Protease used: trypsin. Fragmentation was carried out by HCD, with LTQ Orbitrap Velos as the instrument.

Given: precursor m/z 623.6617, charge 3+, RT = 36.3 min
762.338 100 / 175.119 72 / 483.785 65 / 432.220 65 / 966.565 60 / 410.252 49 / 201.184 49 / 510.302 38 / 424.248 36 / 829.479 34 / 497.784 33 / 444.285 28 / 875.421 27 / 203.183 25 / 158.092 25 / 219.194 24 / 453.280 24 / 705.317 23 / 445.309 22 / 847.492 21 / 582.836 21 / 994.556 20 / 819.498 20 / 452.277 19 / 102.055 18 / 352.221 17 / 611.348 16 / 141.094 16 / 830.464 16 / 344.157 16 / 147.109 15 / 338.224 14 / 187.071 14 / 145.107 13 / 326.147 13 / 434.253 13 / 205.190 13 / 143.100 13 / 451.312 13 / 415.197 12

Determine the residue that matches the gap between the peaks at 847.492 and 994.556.
The interval measures 147.064 and matches phenylalanine (F), residue mass 147.068.

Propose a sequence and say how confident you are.
[iTRAQ8plex]-RLEGSFLGGSEAGER
How sure: very strong, 99%

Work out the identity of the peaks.
* 102.055 = imm. E
* 158.092 = y1-NH3
* 175.119 = y1
* 187.071 = internal EG
* 344.157 = y3-NH3
* 352.221 = b3 2+
* 415.197 = y4-NH3
* 424.248 = b5 2+
* 432.220 = y4
* 497.784 = b6 2+
* 582.836 = b8 2+
* 611.348 = b9 2+
* 705.317 = y7
* 762.338 = y8
* 819.498 = a5
* 829.479 = b5-H2O
* 830.464 = b5-NH3
* 847.492 = b5
* 875.421 = y9
* 966.565 = a6
* 994.556 = b6